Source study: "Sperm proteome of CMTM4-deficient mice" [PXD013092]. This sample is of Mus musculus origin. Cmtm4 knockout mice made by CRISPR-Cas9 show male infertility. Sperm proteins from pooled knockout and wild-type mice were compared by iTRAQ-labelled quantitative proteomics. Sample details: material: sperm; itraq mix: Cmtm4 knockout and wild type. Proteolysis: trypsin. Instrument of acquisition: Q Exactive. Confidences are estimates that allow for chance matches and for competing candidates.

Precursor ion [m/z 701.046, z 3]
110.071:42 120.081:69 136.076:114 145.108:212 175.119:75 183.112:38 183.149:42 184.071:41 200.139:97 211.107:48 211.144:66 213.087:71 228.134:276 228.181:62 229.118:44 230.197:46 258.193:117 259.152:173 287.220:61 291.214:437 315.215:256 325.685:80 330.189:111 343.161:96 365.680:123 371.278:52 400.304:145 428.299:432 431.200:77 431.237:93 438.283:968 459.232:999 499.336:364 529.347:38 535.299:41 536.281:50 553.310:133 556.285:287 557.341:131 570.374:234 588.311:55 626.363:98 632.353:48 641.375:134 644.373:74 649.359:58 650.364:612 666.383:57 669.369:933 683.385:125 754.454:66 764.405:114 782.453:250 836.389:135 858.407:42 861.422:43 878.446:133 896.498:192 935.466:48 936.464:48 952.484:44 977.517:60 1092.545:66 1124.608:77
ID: (+144.10)-NAEPLINLDVNNPDFK(+144.10)
ID confidence: confident
Not ruled out: none
Elemental formula: C88[13C]6H149N23[15N]2O29; Theoretical neutral mass: 2100.1095 Da; Share of listed intensity explained: 69%; Bond coverage: 15 of 15; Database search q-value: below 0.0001; From protein: RNA transcription, translation and transport factor protein (RTRAF, Q9CQE8); Organism: Mus musculus; Precursor neutral mass: 2100.116 Da; Residues the ladder does not order: none
What each peak is:
110.071 42 ?
120.081 69 F immonium
136.076 114 ?
145.108 212 whole tag
175.119 75 ?
183.112 38 ?
183.149 42 int PL-28
184.071 41 ?
200.139 97 int IN-28
211.107 48 ?
211.144 66 int PL
213.087 71 int PD
228.134 276 int IN
228.181 62 ?
229.118 44 int LD
230.197 46 ?
258.193 117 ?
259.152 173 b1
287.220 61 ?
291.214 437 y1
315.215 256 ?
325.685 80 y4(2+)
330.189 111 b2
343.161 96 int NLD
365.680 123 ?
371.278 52 ?
400.304 145 ?
428.299 432 ?
431.200 77 ?
431.237 93 a3
438.283 968 y2
459.232 999 b3
499.336 364 ?
529.347 38 ?
535.299 41 y3-18
536.281 50 y3-17
553.310 133 y3
556.285 287 b4
557.341 131 ?
570.374 234 ?
588.311 55 ?
626.363 98 ?
632.353 48 y4-18
641.375 134 a5
644.373 74 ?
649.359 58 ?
650.364 612 y4
666.383 57 int PLINLD
669.369 933 b5
683.385 125 ?
754.454 66 a6
764.405 114 y5
782.453 250 b6
836.389 135 ?
858.407 42 ?
861.422 43 y6-17
878.446 133 y6
896.498 192 b7
935.466 48 ?
936.464 48 ?
952.484 44 ?
977.517 60 y7
1092.545 66 y8
1124.608 77 b9